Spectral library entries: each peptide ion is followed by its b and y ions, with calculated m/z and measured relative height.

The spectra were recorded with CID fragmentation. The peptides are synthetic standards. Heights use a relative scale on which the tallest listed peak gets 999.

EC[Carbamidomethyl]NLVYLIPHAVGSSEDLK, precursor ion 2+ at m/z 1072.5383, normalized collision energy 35
517.208|20 <b4>
616.276|30 <b5>
678.330|10 <y6>
735.352|60 <y7>
764.904|10 <y14++>
779.339|20 <b6>
814.438|10 <y15++>
834.420|50 <y8>
892.423|80 <b7>
905.457|40 <y9>
928.002|20 <y17++>
999.485|20 <b18++>
1005.507|190 <b8>
1008.017|10 <y18++>
1042.516|60 <y10>
1102.560|20 <b9>
1139.569|999 <y11>
1239.619|10 <b10>
1252.653|150 <y12>
1310.656|30 <b11>
1365.737|150 <y13>
1409.725|40 <b12>
1528.801|180 <y14>
1553.778|20 <b14>
1627.869|60 <y15>
1884.880|70 <b17>
1997.964|10 <b18>

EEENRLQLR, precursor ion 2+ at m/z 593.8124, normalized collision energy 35
175.119|80 <y1>
259.092|20 <b2>
288.203|100 <y2>
343.227|20 <y5++>
388.135|10 <b3>
400.248|789 <y6++>
416.262|150 <y3>
450.215|20 <b7++>
464.770|579 <y7++>
506.757|20 <b8++>
529.346|999 <y4>
658.279|70 <b5>
685.447|20 <y5>
771.363|50 <b6>
899.422|120 <b7>
1012.506|250 <b8>
1057.575|10 <y8>

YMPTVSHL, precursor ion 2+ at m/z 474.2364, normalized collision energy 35
295.111|340 <b2>
327.184|519 <y6++>
356.193|10 <y3>
408.689|70 <b7++>
455.261|40 <y4>
493.212|20 <b4>
556.309|10 <y5>
653.362|999 <y6>
816.371|20 <b7>

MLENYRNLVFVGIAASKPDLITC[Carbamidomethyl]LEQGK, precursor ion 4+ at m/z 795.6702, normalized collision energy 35
231.121|19 <y4++>
245.132|19 <b2>
287.663|19 <y5++>
332.193|57 <y3>
367.679|38 <y6++>
374.174|19 <b3>
418.203|151 <y7++>
461.235|132 <y4>
467.918|113 <y12+++>
474.745|57 <y8++>
488.217|75 <b4>
496.929|38 <y13+++>
517.758|75 <b8++>
520.608|38 <y14+++>
531.287|38 <y9++>
544.287|38 <y15+++>
567.292|226 <b9++>
574.320|189 <y5>
581.982|38 <y16+++>
588.800|75 <y10++>
600.989|75 <y17+++>
634.012|113 <y18+++>
636.345|94 <b17+++>
637.326|207 <y11++>
640.826|151 <b10++>
651.281|113 <b5>
668.696|132 <b18+++>
683.035|264 <y19+++>
690.361|320 <b11++>
701.374|659 <y12++>
707.038|94 <b19+++>
716.057|151 <y20+++>
718.871|283 <b12++>
734.350|415 <y6>
744.890|565 <y13++>
753.752|170 <y21+++>
775.413|434 <b13++>
780.409|980 <y14++>
782.428|283 <b21+++>
807.382|245 <b6>
810.932|339 <b14++>
815.927|792 <y15++>
835.398|584 <y7>
843.800|132 <y23+++>
846.451|622 <b15++>
869.454|151 <b23+++>
872.469|471 <y16++>
889.967|415 <b16++>
898.155|75 <y24+++>
900.980|999 <y17++>
907.148|170 <b24+++>
921.425|113 <b7>
936.169|132 <y25+++>
948.482|151 <y8>
950.514|471 <y18++>
954.014|302 <b17++>
979.183|283 <y26+++>
992.849|151 <b26+++>
1002.540|207 <b18++>
1011.856|151 <b27+++>
1016.878|264 <y27+++>
1024.048|264 <y19++>
1034.509|113 <b8>
1060.054|245 <b19++>
1061.566|132 <y9>
1073.583|75 <y20++>
1116.596|659 <b20++>
1130.125|75 <y21++>
1133.577|170 <b9>
1173.138|396 <b21++>
1176.593|38 <y10>
1223.662|57 <b22++>
1273.646|57 <y11>
1280.646|75 <b10>
1303.677|75 <b23++>
1346.728|19 <y24++>
1379.714|57 <b11>
1436.735|19 <b12>

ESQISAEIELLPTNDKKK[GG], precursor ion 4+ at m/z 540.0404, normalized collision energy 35
261.156|10 <y1>
315.510|20 <y7+++>
345.140|20 <b3>
353.205|20 <y8+++>
373.711|50 <y5++>
390.900|30 <y9+++>
424.235|10 <y6++>
433.914|100 <y10+++>
458.225|90 <b4>
471.608|420 <y11+++>
472.762|999 <y7++>
514.623|80 <y12+++>
517.346|20 <y3>
529.304|380 <y8++>
545.257|10 <b5>
567.312|649 <y14+++>
585.846|669 <y9++>
605.007|200 <y15+++>
616.294|50 <b6>
632.373|10 <y4>
633.002|20 <b17+++>
647.693|30 <y16+++>
650.367|699 <y10++>
676.704|20 <y17+++>
706.909|160 <y11++>
745.336|260 <b7>
746.416|100 <y5>
771.430|60 <y12++>
806.949|20 <y13++>
858.420|60 <b8>
987.463|60 <b9>
1100.547|50 <b10>

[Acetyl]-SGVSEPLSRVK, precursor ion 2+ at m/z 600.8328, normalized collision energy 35
246.181|10 <y2>
286.140|170 <b3>
350.229|110 <y6++>
373.172|70 <b4>
402.282|30 <y3>
458.267|130 <y8++>
489.314|90 <y4>
507.801|40 <y9++>
527.780|10 <b10++>
536.311|120 <y10++>
699.451|999 <y6>
828.494|130 <y7>
915.526|370 <y8>
955.484|40 <b9>
1054.553|60 <b10>

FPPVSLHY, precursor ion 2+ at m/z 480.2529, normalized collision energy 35
182.081|40 <y1>
245.128|270 <b2>
319.140|20 <y2>
358.192|200 <y6++>
389.716|80 <b7++>
406.719|440 <y7++>
432.224|20 <y3>
441.250|20 <b4>
519.256|40 <y4>
618.325|20 <y5>
641.366|10 <b6>
715.377|999 <y6>
778.425|40 <b7>
812.430|20 <y7>

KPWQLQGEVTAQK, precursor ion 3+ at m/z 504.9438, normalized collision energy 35
147.113|10 <y1>
224.132|10 <y4++>
226.155|150 <b2>
270.650|20 <b4++>
273.666|70 <y5++>
275.171|30 <y2>
327.192|110 <b5++>
338.187|40 <y6++>
346.208|160 <y3>
366.698|240 <y7++>
391.221|739 <b6++>
412.234|100 <b3>
419.732|90 <b7++>
430.727|160 <y8++>
447.256|569 <y4>
484.253|360 <b8++>
487.269|190 <y9++>
533.788|240 <b9++>
540.293|210 <b4>
546.325|579 <y5>
551.299|30 <y10++>
584.311|110 <b10++>
619.830|30 <b11++>
644.338|240 <y11++>
653.377|490 <b5>
675.367|150 <y6>
683.859|160 <b12++>
692.865|20 <y12++>
732.389|999 <y7>
781.436|200 <b6>
838.457|30 <b7>
860.447|60 <y8>
967.500|50 <b8>

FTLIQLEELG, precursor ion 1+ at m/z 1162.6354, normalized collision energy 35
603.350|20 <b5>
688.351|20 <y6>
716.434|40 <b6>
801.435|10 <y7>
845.477|70 <b7>
914.519|20 <y8>
974.519|370 <b8>
1087.603|999 <b9>

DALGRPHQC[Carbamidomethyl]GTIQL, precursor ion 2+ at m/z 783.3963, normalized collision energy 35
260.160|20 <y2>
373.245|10 <y3>
513.278|160 <b5>
518.243|20 <b9++>
531.314|20 <y5>
546.754|20 <b10++>
597.278|150 <b11++>
605.311|10 <y10++>
610.331|10 <b6>
633.822|50 <y11++>
653.820|140 <b12++>
690.364|60 <y12++>
691.344|60 <y6>
717.849|999 <b13++>
725.883|140 <y13++>
747.390|190 <b7>
819.403|50 <y7>
875.448|140 <b8>
1035.479|50 <b9>
1053.515|130 <y9>
1092.500|20 <b10>
1193.548|50 <b11>
1266.637|20 <y11>
1306.632|190 <b12>

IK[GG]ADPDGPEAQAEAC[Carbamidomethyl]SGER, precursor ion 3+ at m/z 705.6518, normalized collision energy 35
271.650|30 <b4++>
304.162|50 <y2>
340.145|40 <y6++>
356.229|70 <b2>
361.183|150 <y3>
404.666|30 <y7++>
406.201|10 <b7++>
427.266|80 <b3>
440.185|90 <y8++>
448.215|380 <y4>
454.727|50 <b8++>
504.214|90 <y9++>
519.249|160 <b9++>
539.733|180 <y10++>
542.293|220 <b4>
554.767|769 <b10++>
604.254|30 <y11++>
608.246|619 <y5>
618.796|999 <b11++>
639.346|10 <b5>
652.780|160 <y12++>
654.315|869 <b12++>
679.283|749 <y6>
681.291|250 <y13++>
718.836|390 <b13++>
738.805|10 <y14++>
754.373|979 <b6>
787.331|180 <y15++>
808.325|919 <y7>
811.394|150 <b7>
834.370|380 <b15++>
877.886|200 <b16++>
879.362|829 <y8>
880.363|350 <y17++>
906.397|90 <b17++>
908.447|10 <b8>
970.918|130 <b18++>
1001.432|30 <y18++>
1007.421|300 <y9>
1037.490|110 <b9>
1078.458|60 <y10>
1108.527|90 <b10>
1207.501|10 <y11>
1236.585|40 <b11>
1307.623|20 <b12>

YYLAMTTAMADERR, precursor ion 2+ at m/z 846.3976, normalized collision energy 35
327.134|469 <b2>
331.220|449 <y2>
424.706|61 <y7++>
440.218|326 <b3>
460.263|999 <y3>
475.230|61 <y8++>
511.255|204 <b4>
525.753|82 <y9++>
575.290|143 <y4>
591.274|163 <y10++>
626.792|265 <y11++>
642.296|143 <b5>
646.327|82 <y5>
683.334|469 <y12++>
743.343|122 <b6>
759.342|184 <b13++>
764.866|163 <y13++>
777.367|143 <y6>
915.428|184 <b8>
949.452|82 <y8>
1046.469|82 <b9>
1050.500|143 <y9>
1117.506|82 <b10>
1181.540|102 <y10>
1232.533|285 <b11>
1252.577|82 <y11>
1361.575|41 <b12>
1365.661|41 <y12>
1517.676|387 <b13>

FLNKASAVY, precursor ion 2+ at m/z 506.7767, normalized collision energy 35
182.081|412 <y1>
261.160|41 <b2>
281.150|134 <y2>
366.706|31 <b7++>
375.203|21 <b3>
376.701|41 <y7++>
416.240|155 <b8++>
638.351|10 <y6>
661.367|31 <b6>
732.404|237 <b7>
752.394|144 <y7>
831.472|999 <b8>